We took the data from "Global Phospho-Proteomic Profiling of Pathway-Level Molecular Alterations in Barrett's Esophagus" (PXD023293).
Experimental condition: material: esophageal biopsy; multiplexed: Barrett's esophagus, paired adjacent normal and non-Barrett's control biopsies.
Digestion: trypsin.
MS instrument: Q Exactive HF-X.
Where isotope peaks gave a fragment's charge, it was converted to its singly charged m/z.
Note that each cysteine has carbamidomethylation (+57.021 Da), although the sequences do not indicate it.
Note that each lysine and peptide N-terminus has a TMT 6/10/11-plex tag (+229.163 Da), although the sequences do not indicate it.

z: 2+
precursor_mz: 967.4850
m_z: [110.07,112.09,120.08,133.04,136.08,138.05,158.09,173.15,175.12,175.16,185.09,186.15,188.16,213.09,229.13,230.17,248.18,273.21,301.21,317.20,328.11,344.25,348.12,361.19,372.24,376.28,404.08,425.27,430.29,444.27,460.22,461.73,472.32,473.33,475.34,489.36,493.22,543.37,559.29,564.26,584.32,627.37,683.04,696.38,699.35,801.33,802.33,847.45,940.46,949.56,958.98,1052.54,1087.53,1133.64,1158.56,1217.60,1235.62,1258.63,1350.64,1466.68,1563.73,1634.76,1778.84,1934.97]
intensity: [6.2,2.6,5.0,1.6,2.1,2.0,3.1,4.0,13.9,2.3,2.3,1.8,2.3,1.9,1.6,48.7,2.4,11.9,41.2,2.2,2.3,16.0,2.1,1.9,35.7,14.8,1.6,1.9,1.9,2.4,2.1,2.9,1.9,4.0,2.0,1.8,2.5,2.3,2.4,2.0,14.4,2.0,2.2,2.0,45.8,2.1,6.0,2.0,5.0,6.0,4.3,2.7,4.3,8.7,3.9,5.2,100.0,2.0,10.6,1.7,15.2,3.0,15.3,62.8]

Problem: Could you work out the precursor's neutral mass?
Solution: From (m/z − 1.00728) × 2 we get 1932.955 Da.

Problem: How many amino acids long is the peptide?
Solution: A total of 17 residues.

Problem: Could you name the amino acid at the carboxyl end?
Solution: It is arginine (R).

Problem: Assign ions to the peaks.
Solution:
y1 +R	175.12
y4 +SCA	493.22
y5 +A	564.26
y8 +AVL	847.45
y12	1235.62
y13 +D	1350.64
b1 +A	301.21
b2 +A	372.24
b4 +PD	584.32
b5 +D	699.35
b8 +PSG	940.46
b9 +F	1087.53
b10 +A	1158.56
y1-NH3	158.09
y2-NH3	229.13
y12-H2O	1217.60
a1	273.21
a2	344.25
p-NH3++	958.98
int PS	185.09
int PD	213.09
int PDD	328.11
int PSGFA	460.22
int PSGFAV	559.29
R-NH3 immonium	112.09
F immonium	120.08
C(cam) immonium	133.04
cleaved tag	230.17

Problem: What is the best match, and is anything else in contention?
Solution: AAPDDPSGFAVLASCAR, almost certain

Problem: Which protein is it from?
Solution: Sedoheptulokinase (SHPK, Q9UHJ6), residues 24 to 40.